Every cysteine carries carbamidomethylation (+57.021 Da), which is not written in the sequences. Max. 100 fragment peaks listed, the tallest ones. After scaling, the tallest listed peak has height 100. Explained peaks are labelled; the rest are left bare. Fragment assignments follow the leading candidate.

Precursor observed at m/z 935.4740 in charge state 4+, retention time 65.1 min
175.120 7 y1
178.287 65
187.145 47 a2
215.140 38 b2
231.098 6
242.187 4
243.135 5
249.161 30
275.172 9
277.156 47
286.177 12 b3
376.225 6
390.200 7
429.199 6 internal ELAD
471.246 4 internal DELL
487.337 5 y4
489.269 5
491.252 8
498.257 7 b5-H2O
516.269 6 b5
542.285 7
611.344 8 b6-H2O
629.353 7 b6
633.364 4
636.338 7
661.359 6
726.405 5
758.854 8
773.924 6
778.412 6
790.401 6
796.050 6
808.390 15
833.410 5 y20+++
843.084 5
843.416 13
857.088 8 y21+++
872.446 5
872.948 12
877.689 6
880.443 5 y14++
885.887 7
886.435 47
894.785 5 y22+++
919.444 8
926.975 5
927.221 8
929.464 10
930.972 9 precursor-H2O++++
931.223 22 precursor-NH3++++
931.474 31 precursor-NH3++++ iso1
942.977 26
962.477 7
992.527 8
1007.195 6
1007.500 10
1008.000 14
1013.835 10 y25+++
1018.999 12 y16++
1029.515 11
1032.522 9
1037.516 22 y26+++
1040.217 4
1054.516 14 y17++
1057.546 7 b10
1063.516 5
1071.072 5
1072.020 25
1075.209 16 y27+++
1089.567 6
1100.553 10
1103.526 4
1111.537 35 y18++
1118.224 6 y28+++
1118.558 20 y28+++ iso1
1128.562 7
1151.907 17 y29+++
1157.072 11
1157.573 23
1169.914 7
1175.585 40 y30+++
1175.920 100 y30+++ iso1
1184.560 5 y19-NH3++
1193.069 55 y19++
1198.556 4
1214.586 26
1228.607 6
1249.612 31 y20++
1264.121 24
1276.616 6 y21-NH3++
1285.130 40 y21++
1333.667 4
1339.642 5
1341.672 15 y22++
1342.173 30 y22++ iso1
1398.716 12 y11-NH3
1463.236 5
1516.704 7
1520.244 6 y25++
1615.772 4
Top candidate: TLATELADELLAIYNANYQSEYRVEHEDIAKR
ID confidence: 0.99
Modifications: none; Formula: C164H256N44O56; Precursor error: +3.5 ppm; Bond coverage: 16 of 31; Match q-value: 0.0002; Organism: Escherichia coli; Measured neutral mass: 3737.867 Da; Order not shown by the fragments: T1-L2, D8-L10, N17-Y18, Q19-D28, I29-K31

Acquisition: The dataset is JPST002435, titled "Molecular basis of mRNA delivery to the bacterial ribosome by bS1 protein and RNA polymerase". The sample under study is from Escherichia coli. The study examines how the 30S ribosomal subunit is recruited to mRNAs by ribosomal protein bS1 and RNA polymerase, combining cryo-EM, single-molecule fluorescence and whole-cell cross-linking mass spectrometry. These runs are peptide size-exclusion fractions of one cross-linked E. coli sample enriched by RNA polymerase (RpoB) pull-down, each injected once or twice. The protease used was trypsin. The spectra come from Orbitrap Fusion Lumos, and fragmentation was by HCD.